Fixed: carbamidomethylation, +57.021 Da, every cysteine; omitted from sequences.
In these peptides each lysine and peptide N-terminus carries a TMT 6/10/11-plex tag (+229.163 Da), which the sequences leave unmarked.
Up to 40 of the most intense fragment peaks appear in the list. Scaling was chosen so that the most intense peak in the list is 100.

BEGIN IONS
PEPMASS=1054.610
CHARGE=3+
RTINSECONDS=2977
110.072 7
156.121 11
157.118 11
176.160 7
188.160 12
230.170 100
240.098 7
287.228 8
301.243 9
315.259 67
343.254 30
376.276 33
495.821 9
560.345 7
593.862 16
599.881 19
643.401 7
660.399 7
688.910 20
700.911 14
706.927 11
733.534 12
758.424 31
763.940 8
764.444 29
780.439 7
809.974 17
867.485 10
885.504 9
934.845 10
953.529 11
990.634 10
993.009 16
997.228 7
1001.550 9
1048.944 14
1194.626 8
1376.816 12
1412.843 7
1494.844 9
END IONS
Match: no confident match

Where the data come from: The biological source of the sample is Mus musculus. The sample: strain: C57BL/6 background; material: tibialis anterior muscle; health: mixed: healthy and Duchenne muscular dystrophy models; time: 80 weeks of age; multiplexed genotypes: wild type, mdx, mdx52 (3 mice each); fraction: IEF fraction 47. Digestion: trypsin. The measurements used Q Exactive as the mass spectrometer and HCD for fragmentation.